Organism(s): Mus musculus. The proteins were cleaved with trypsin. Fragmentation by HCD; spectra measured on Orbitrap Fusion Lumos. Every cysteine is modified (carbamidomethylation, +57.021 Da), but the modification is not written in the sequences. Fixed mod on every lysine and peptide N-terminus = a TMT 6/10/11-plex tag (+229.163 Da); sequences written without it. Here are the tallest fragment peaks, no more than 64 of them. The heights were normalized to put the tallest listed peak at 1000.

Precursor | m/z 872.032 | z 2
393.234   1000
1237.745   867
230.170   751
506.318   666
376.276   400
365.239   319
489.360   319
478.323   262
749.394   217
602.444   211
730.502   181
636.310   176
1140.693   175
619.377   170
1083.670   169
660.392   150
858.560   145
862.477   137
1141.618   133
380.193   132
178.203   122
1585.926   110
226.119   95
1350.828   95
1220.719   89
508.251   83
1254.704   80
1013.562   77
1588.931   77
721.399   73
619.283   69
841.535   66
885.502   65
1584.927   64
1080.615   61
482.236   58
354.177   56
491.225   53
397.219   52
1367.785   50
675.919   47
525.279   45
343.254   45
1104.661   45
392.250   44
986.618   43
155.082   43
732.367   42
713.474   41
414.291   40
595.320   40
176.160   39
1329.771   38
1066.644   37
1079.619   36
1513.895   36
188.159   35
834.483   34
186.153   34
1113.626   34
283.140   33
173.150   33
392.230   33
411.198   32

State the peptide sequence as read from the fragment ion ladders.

The precursor at m/z 872.032 with charge 2+ has a neutral mass of 1742.049 Da.

Reading the y ions from the C-terminus, with water plus a proton (19.018) as the start:
y1 376.276: +357.258 = K(+229.16)
y2 489.360: +113.084 = L/I
y3 602.444: +113.084 = L/I
y4 730.502: +128.058 = Q
y5 858.560: +128.058 = Q
y6 986.618: +128.058 = Q
y7 1083.670: +97.052 = P
y8 1140.693: +57.023 = G
y9 1237.745: +97.052 = P
y10 1350.828: +113.083 = L/I
From: last y ion; to: whole peptide (MH+); difference: 392.23 = Y with the terminal +229.16

b ladder (N-terminus first), start = proton (1.007):
b1 393.234: +392.227 = Y with the terminal +229.16
b2 506.318: +113.084 = L/I
b4 660.392: +154.074 = possibly G + P
b6 885.502: +225.110 = possibly P + Q
b7 1013.562: +128.060 = Q
b8 1141.618: +128.056 = Q
b9 1254.704: +113.086 = L/I
b10 1367.785: +113.081 = L/I
From the last b ion to the whole peptide (MH+, less water): 357.26 = K(+229.16)

Peptide match YLPGPQQQIIK; calc. mass 1742.050 Da. The ladders do not distinguish L from I.

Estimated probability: 99%
Labelled peaks:
ion	m/z
y1	376.276
y2	489.360
y3	602.444
y4	730.502
y5	858.560
y6	986.618
y7	1083.670
y8	1140.693
y9	1237.745
y9(2+)	619.377
y10	1350.828
y10(2+)	675.919
b1	393.234
b2	506.318
b4	660.392
b6	885.502
b7	1013.562
b8	1141.618
b9	1254.704
b10	1367.785
y4-NH3	713.474
y5-NH3	841.535
y7-NH3	1066.644
y9-NH3	1220.719
a1	365.239
a2	478.323
a8	1113.626
int. PG	155.082
int. PQ	226.119
int. GPQ	283.140
int. PQQ	354.177
int. PGPQ	380.193
int. GPQQ	411.198
int. PQQQ	482.236
int. PGPQQ	508.251
int. PQQQI	595.320
int. PGPQQQ	636.310
whole tag	230.170